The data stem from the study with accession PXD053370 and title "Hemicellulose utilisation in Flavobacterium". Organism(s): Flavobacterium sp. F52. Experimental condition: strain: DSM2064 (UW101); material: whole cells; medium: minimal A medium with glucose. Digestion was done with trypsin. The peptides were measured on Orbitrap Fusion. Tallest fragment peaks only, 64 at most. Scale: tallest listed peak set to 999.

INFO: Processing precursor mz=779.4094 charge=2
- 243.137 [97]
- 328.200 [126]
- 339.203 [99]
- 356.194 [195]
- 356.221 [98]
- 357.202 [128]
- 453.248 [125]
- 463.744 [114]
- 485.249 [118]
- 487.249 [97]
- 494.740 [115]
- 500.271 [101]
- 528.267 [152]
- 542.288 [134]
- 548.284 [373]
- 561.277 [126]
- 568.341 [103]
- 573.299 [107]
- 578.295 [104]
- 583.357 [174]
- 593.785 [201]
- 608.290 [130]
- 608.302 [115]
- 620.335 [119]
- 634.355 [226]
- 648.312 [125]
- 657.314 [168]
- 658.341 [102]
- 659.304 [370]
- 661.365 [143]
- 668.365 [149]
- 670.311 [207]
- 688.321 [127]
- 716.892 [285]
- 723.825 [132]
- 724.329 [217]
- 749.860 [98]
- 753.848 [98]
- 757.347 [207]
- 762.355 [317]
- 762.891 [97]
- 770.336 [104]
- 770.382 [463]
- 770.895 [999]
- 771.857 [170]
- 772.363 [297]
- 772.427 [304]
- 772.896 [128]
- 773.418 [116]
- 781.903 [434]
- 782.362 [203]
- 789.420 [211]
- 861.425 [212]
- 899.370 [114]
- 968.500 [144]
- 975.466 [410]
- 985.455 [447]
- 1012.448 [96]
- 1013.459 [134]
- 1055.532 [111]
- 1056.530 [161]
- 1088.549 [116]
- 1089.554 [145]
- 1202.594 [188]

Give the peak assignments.
485.249: y3 +FYR
648.312: y4 +Y
762.355: y5 +N
861.425: y6 +V
975.466: y7 +N
1088.549: y8 +L
1202.594: y9 +N
658.341: y10++ +L
583.357: b5
339.203: b3-NH3
453.248: b4-NH3
770.895: precursor-NH3++
1089.554: y8 13C

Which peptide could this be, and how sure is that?
1. KNLNLNVNYFYR (confident)

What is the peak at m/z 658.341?
m/z 658.341 is identified as y10++, representing the last 10 residues (LNLNVNYFYR), charge 2+.